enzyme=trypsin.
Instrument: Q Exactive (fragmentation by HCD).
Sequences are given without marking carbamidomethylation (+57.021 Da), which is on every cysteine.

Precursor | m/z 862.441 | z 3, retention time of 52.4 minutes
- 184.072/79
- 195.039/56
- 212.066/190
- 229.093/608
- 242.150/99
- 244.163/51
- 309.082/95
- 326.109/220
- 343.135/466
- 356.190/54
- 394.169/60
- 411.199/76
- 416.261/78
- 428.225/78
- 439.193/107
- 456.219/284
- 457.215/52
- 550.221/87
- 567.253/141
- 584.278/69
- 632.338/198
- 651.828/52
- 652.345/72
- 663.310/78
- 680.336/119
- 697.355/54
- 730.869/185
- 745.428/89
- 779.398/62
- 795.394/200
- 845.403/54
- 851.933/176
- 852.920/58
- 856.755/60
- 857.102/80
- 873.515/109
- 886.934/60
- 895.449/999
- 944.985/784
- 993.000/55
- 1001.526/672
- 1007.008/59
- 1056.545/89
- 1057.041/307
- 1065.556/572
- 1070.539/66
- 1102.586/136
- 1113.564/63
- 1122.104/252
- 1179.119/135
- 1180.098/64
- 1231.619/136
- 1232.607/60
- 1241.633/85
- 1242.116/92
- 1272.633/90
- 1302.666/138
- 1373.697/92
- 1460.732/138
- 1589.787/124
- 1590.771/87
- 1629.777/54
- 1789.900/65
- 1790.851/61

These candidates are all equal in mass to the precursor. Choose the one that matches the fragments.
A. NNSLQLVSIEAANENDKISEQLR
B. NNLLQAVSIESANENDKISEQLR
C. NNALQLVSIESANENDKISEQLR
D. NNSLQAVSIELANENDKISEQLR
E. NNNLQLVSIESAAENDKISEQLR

NNNLQLVSIESAAENDKISEQLR (E).

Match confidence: almost certain, 99%
Peak labels:
| m/z | ion |
|---|---|
| 212.07 | b2-NH3 |
| 229.09 | b2 |
| 242.15 | int(LQ) |
| 326.11 | b3-NH3 |
| 343.14 | b3 |
| 356.19 | int(NLQ) |
| 416.26 | y3 |
| 428.23 | a4 |
| 439.19 | b4-NH3 |
| 456.22 | b4 |
| 567.25 | b5-NH3 |
| 584.28 | b5 |
| 632.34 | y5 |
| 651.83 | y11++ |
| 680.34 | b6-NH3 |
| 697.36 | b6 |
| 730.87 | y13++ |
| 745.43 | y6 |
| 779.40 | b7-NH3 |
| 795.39 | y14++ |
| 851.93 | y15++ |
| 873.52 | y7 |
| 886.93 | y16-NH3++ |
| 895.45 | y16++ |
| 944.99 | y17++ |
| 1001.53 | y18++ |
| 1056.55 | y19-H2O++ |
| 1057.04 | y19-NH3++ |
| 1065.56 | y19++ |
| 1102.59 | y9 |
| 1122.10 | y20++ |
| 1179.12 | y21++ |
| 1231.62 | y10 |
| 1302.67 | y11 |
| 1373.70 | y12 |
| 1460.73 | y13 |
| 1589.79 | y14 |
| 1789.90 | y16 |